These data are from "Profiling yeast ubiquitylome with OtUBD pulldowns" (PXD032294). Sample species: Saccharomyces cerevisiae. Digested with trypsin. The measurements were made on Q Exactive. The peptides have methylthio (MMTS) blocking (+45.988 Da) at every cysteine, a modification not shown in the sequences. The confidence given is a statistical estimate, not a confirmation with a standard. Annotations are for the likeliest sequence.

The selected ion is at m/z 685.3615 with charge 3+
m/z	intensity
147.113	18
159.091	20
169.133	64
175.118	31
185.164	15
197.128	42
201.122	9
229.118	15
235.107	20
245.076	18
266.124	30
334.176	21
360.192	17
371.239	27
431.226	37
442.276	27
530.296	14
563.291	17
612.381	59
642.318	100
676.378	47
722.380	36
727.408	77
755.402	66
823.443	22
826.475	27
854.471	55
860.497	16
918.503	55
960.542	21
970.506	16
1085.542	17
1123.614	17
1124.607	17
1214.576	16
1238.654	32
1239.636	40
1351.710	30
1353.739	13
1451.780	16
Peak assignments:
175.118 y1
266.124 b2
371.239 y3
442.276 y4
563.291 b5
612.381 y6
676.378 b6
727.408 y7
823.443 b7
970.506 b8
1085.542 b9
1214.576 b10
Possible identities:
#1 HQPSIIFFDEIDGLAPVR, 0.99
Monoisotopic mass: 2053.0633 Da | Bond coverage: 12 of 17 | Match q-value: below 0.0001 | Protein match: ATPase histone chaperone YTA7 (YTA7, P40340) | Location: 510-527